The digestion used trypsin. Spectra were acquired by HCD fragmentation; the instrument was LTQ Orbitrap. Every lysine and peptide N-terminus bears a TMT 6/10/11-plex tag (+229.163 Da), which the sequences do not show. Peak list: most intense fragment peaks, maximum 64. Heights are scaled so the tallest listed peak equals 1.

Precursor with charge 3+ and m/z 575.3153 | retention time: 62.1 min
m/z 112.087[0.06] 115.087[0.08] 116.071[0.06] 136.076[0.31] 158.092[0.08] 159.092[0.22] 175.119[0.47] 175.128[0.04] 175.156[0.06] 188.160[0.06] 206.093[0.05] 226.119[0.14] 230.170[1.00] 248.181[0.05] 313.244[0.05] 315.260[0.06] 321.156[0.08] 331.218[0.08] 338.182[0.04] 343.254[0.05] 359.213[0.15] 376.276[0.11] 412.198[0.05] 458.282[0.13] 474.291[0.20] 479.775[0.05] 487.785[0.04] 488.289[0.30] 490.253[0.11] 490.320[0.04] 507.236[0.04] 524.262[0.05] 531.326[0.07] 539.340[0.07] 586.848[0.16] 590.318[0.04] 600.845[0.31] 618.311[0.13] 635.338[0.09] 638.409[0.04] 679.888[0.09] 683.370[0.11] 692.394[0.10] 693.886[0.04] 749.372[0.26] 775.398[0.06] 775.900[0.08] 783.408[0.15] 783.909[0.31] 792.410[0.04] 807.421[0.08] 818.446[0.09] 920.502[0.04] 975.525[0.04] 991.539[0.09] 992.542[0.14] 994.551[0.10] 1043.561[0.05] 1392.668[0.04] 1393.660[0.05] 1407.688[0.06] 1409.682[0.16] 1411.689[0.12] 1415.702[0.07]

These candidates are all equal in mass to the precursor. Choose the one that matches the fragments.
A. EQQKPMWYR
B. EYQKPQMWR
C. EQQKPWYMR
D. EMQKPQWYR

Choice D (EMQKPQWYR). Count the b and y ions that match: 7 for A, 3 for B, 3 for C and 11 for D.

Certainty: high
Identified fragments: 112.087: R-NH3 immonium; 136.076: Y immonium; 158.092: y1-NH3; 159.092: W immonium; 175.119: y1; 230.170: whole tag; 321.156: y2-NH3; 331.218: a1; 338.182: y2; 359.213: b1; 412.198: int PQW; 479.775: b4-NH3++; 488.289: b4++; 490.253: b2; 507.236: y3-NH3; 524.262: y3; 590.318: a3; 600.845: b6++; 618.311: b3; 683.370: y8++; 693.886: b7++; 749.372: y5